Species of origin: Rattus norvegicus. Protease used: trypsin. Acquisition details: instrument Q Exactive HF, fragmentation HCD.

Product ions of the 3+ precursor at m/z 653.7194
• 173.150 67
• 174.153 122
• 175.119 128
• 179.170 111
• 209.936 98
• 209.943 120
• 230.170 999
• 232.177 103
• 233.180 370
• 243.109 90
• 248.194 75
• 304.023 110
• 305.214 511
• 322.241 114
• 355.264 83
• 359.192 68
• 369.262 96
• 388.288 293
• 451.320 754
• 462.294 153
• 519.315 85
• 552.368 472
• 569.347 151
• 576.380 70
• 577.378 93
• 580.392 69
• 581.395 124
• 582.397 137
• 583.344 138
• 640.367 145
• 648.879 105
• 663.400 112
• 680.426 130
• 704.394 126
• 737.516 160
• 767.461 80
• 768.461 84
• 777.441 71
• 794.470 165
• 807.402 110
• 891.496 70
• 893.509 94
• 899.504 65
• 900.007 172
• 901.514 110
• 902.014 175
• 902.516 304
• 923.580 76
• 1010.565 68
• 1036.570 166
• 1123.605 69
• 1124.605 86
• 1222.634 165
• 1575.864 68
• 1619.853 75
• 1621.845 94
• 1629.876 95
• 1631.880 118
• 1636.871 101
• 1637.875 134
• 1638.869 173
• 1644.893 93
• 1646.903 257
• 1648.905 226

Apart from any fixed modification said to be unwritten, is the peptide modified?
Yes, it has a TMTpro tag on the N-terminus, a TMTpro tag on K1 and a TMTpro tag on K10.

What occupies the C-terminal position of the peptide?
K, that is, lysine.

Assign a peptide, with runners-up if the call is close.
{"(+304.21)-K(+304.21)GEGGQNQTK(+304.21)": 0.99}

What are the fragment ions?
243.11: GGQ internal
305.21: tag ion
369.26: b1++
451.32: y1
462.29: b3++
519.32: b5++
552.37: y2
583.34: b6++
640.37: b7++
663.40: y3-NH3
680.43: y3
704.39: b8++
737.52: b1
777.44: y4-NH3
794.47: y4
923.58: b3
1036.57: y7
1222.63: y9

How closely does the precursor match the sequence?
The theoretical m/z is 653.7195, which gives an error of -0.2 ppm.

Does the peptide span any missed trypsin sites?
1 missed: after K1.

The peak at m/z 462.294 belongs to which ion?
Identity of m/z 462.294: b3++ - the first 3 residues (KGE), charge 2+.

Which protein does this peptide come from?
Ribosome-binding protein 1 (Rrbp1, F1M853), residues 381 to 390.